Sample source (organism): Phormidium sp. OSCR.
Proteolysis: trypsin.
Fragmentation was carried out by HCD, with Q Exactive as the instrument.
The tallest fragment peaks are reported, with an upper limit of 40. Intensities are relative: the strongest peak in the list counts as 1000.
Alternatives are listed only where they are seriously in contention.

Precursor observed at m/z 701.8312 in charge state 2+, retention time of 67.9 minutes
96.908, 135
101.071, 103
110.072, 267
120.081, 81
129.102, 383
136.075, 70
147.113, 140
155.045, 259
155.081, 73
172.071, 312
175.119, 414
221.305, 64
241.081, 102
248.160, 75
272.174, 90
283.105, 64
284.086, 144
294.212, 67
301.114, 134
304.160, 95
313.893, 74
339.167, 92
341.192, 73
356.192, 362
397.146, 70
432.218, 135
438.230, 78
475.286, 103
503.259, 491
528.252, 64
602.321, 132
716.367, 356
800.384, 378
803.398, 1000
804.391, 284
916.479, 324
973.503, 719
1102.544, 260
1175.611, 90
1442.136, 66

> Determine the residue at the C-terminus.
Arginine (R).

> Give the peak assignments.
175.119 = y1+, 304.160 = y2+, 432.218 = y3+, 503.259 = y4+, 602.321 = y5+, 716.367 = y6+, 803.398 = y7+, 916.479 = y8+, 973.503 = y9+, 1102.544 = y10+, 172.071 = b2+, 301.114 = b3+, 155.045 = b2-NH3+, 283.105 = b3-H2O+, 284.086 = b3-NH3+, 101.071 = immonium Q

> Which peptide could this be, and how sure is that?
GNEEGLSNVAQER
Estimated probability: 0.99
Competing matches: none